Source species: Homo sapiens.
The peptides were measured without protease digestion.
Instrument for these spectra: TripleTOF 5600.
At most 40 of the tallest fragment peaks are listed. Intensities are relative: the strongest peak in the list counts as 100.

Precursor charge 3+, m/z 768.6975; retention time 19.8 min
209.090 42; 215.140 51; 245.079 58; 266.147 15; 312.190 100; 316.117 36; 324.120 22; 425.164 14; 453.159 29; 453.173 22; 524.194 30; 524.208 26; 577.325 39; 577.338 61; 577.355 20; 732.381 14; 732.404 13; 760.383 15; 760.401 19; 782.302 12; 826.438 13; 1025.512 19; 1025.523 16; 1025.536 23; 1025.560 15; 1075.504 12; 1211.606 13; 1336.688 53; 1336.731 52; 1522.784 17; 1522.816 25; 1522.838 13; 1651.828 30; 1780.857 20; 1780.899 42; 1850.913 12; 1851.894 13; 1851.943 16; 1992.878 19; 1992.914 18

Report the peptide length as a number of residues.
It has 21 residues.

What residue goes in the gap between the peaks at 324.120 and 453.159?
The distance between the peaks is 129.039, which fits the residue mass of glutamate (E), 129.043.

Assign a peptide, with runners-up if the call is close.
(-17.03)-QPDEAEEWPGRPQSHPPAPPV [0.99]

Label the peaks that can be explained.
209.09	b2
215.14	y2
266.15	internal PPA
312.19	y3
324.12	b3
425.16	a4
453.16	b4
524.19	b5
577.34	y6
1336.73	y13
1522.78	y14
1651.83	y15
1780.86	y16
1851.89	y17
1992.88	b18